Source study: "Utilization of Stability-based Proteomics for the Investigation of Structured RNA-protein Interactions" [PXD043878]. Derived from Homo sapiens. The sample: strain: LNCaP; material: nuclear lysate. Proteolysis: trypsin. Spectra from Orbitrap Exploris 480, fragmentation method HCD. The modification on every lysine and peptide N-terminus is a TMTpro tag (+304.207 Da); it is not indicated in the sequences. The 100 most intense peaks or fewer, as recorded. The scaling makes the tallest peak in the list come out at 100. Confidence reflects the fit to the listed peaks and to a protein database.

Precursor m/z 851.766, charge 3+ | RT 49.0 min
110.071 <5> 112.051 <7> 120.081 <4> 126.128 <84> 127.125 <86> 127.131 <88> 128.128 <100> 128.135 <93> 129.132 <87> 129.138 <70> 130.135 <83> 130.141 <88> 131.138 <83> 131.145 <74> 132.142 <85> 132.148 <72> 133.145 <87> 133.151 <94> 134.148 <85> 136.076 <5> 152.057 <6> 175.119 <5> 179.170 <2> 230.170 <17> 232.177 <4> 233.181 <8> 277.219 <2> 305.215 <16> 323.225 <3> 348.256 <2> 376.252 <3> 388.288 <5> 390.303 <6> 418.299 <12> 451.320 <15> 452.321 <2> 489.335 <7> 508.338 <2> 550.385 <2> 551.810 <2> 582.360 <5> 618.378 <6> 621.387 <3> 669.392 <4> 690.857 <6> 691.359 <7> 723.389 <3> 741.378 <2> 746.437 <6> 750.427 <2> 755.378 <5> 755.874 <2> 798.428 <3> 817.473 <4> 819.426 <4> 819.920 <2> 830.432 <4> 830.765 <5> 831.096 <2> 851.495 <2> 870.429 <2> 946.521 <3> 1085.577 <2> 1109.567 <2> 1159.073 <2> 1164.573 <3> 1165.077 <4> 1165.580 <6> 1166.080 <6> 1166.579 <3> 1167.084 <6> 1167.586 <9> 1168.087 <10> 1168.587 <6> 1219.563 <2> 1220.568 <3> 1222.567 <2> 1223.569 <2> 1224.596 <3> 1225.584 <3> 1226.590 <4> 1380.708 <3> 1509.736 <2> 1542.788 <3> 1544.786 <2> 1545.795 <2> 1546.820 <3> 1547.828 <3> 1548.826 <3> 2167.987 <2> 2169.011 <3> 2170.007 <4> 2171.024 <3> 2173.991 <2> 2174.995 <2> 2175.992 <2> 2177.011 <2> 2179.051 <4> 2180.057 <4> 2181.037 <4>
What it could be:
1) LAEQAERYDEM[+15.9949]VESMK | confident, 99%
Modifications: oxidation on M11
Chemical formula: C96[13C]14H179N23[15N]4O37S2
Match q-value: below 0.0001
Protein's organism: Homo sapiens
Neutral mass: 2552.276 Da
Ion assignments: [(126.13, "reporter"), (127.13, "reporter"), (127.13, "reporter"), (128.13, "reporter"), (128.14, "reporter"), (129.13, "reporter"), (129.14, "reporter"), (130.14, "reporter"), (130.14, "reporter"), (131.14, "reporter"), (131.15, "reporter"), (132.14, "reporter"), (132.15, "reporter"), (133.15, "reporter"), (133.15, "reporter"), (134.15, "reporter"), (136.08, "immonium Y"), (305.22, "cleaved tag"), (390.30, "a1"), (418.30, "b1"), (451.32, "y1"), (452.32, "y1 13C"), (489.34, "b2"), (551.81, "b7 2+"), (582.36, "y2"), (618.38, "b3"), (669.39, "y3"), (690.86, "b9 2+"), (691.36, "b9 2+ 13C"), (746.44, "b4"), (755.38, "b10 2+"), (755.87, "b10 2+ 13C"), (798.43, "y4"), (817.47, "b5"), (830.43, "precursor-CH4SO 3+"), (830.77, "precursor-CH4SO 3+ 13C"), (831.10, "precursor-CH4SO 3+ 13C2"), (946.52, "b6"), (1380.71, "b9"), (1509.74, "b10")]